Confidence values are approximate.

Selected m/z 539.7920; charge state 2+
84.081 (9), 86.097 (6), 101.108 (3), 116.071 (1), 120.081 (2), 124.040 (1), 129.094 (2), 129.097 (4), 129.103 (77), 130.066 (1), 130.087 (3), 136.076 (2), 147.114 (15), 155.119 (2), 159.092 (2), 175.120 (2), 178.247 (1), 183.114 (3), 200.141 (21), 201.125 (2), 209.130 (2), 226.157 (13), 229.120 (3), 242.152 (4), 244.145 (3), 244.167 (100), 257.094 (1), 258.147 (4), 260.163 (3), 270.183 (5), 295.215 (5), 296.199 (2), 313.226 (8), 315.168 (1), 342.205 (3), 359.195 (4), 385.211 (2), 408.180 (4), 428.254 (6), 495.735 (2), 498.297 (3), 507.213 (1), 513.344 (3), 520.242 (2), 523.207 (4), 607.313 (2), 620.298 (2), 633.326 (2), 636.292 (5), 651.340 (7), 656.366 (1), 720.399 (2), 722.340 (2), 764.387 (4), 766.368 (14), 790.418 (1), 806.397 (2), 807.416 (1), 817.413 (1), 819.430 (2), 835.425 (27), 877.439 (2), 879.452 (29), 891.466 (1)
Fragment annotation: none made
Best hit: no confident match
Precursor neutral mass: 1077.569 Da

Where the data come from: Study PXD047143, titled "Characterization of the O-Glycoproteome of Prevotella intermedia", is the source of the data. Sample origin: Prevotella intermedia ATCC 25611 = DSM 20706. Experimental condition: strain: ATCC 25611. Proteolysis was carried out with trypsin. Measurements were performed with Orbitrap Fusion Lumos as the instrument.